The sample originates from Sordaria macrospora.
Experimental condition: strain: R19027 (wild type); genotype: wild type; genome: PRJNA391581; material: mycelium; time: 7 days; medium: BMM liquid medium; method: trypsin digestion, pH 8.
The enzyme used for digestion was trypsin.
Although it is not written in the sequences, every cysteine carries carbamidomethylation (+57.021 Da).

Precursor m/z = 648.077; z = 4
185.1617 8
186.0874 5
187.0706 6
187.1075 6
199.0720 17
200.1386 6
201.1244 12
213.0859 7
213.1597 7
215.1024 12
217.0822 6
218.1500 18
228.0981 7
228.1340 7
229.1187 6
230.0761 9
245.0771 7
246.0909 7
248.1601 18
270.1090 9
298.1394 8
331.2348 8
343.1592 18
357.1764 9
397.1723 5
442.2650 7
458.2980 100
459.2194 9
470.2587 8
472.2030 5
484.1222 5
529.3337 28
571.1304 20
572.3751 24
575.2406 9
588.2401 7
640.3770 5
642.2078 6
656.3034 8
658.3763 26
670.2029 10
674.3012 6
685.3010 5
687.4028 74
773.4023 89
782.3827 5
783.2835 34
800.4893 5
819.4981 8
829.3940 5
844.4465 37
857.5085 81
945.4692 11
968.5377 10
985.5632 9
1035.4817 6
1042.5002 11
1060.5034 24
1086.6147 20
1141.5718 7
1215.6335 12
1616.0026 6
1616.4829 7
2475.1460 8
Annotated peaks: y2 +AK at 218.15, y3 +I at 331.23, y5 +LQ at 572.38, y6 +D at 687.40, y7 +I at 800.49, y8 +G at 857.51, y9 +Q at 985.56, y10 +T at 1086.61, b7 at 575.24, y2-H2O at 200.14, y2-NH3 at 201.12, y4-NH3 at 442.27, y9-NH3 at 968.54, b3-H2O at 228.10, b8-H2O at 656.30, int(IND) at 343.16, int(DLQ) at 357.18, int(IDLQ) at 470.26, int(NDLE) at 472.20
Peptide: ASSSANGVMNINDLETQGIDLQIAK
P(correct): 90%
Modified residues: none | Bond coverage: 9 of 24 | Protein: Uncharacterized protein (SMACR_00711, A0A8S8ZSX0) | Residues: 33-57 | Species: Sordaria macrospora | Measured neutral mass: 2588.279 Da | Order not fixed by the main ion series: A1-G7, V8-E15, L21-Q22, A24-K25